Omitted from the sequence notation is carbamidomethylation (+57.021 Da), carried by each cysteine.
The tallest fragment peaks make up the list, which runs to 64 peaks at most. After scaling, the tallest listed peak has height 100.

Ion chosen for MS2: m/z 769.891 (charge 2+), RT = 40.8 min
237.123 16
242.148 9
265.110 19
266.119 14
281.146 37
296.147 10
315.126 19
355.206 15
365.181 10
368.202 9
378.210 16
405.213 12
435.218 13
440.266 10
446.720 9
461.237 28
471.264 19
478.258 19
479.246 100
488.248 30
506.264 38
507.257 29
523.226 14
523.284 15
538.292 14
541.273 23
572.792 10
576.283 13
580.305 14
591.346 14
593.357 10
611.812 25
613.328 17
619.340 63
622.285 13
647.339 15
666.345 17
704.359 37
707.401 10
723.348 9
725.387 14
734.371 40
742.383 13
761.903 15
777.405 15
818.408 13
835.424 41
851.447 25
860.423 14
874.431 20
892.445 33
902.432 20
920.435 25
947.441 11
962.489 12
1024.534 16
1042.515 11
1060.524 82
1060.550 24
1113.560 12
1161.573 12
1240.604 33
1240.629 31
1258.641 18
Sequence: TYLGAIDTGPAPTVY (secure)
Modified residues: none; Calculated mass: 1537.7664 Da; Matched intensity: 55%; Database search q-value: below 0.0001; Source protein: DUF2125 domain-containing protein (CCNA_02304, A0A0H3CBR5); Location: 327-341; Taxon: Caulobacter vibrioides; Observed mass: 1537.767 Da
Ion assignments: a2+ 237.123, int(LGA) 242.148, y2+ 281.146, int(YLGA) 405.213, b4+ 435.218, y4-H2O+ 461.237, y4+ 479.246, b5-H2O+ 488.248, b5+ 506.264, a6+ 591.346, b6+ 619.340, y6+ 647.339, y7+ 704.359, b7+ 734.371, b8+ 835.424, b9-H2O+ 874.431, b9+ 892.445, y9-H2O+ 902.432, y9+ 920.435, b11-H2O+ 1042.515, b11+ 1060.524, y12+ 1161.573, b13-H2O+ 1240.629, b13+ 1258.641

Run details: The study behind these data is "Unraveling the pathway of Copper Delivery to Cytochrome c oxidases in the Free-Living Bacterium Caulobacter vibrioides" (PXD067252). Organism of origin: Caulobacter vibrioides NA1000. Recorded for this sample: strain: NA1000; material: whole cells. Digest: trypsin. Mass spectrometer used: timsTOF Pro.